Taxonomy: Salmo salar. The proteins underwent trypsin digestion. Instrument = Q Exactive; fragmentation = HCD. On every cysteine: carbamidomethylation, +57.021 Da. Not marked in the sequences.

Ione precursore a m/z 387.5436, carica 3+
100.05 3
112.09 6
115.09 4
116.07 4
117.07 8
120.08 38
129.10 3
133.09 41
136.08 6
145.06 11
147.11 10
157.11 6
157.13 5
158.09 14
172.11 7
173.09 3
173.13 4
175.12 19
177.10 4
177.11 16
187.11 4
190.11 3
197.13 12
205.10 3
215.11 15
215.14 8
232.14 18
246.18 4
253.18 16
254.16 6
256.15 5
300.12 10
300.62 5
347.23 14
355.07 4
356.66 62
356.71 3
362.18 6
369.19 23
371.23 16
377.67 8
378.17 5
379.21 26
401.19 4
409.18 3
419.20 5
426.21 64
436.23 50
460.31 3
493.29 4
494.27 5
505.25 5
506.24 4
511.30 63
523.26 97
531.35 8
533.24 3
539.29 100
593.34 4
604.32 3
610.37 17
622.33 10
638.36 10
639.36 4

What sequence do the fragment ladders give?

Precursor at m/z 387.5436 and 3+, hence neutral mass 1159.609 Da.

Reading from the C-terminal end, the y series starts at water plus a proton (19.018):
y1 175.12: +156.10 = R
y2 232.14: +57.02 = G
y3 379.21: +147.07 = F
y4 436.23: +57.02 = G
y5 523.26: +87.03 = S
y6 622.33: +99.07 = V
Mass difference, last y ion to MH+: 538.29 = residues left unassigned

With a proton (1.007) as the starting point, the b ladder from the N-terminus reads:
b2 254.16: +253.15 = possibly P + R (order not shown)
b3 369.19: +115.03 = D
b4 426.21: +57.02 = G
b5 539.29: +113.08 = L/I
b6 638.36: +99.07 = V

These singly charged ions give only part of the sequence: [253.15]DGLVSGFGR. L = Leu or Ile.

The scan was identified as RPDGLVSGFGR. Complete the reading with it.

253.15: RP, 253.154 by calculation
Total: 1159.610 Da calculated, 1159.609 Da from the precursor.

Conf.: 99%
Identified fragments:
b_5: 539.29
y_5: 523.26
b_4: 426.21
a_5: 511.30
y_4: 436.23
imm(F): 120.08
y_3: 379.21
b_3: 369.19
y_1: 175.12
y_2: 232.14
a_6: 610.37
y_2-NH3: 215.11
y_1-NH3: 158.09
int(SG): 145.06
b_6: 638.36
y_6: 622.33
int(SG-CO): 117.07
imm(R-NH3): 112.09
y_3-NH3: 362.18
y_1-H2O: 157.11
b_2: 254.16
y_5-H2O: 505.25
y_4-NH3: 419.20
int(VS): 187.11
b_4-NH3^2: 205.10
y_3^2: 190.11
b_4-NH3: 409.18
y_6-H2O: 604.32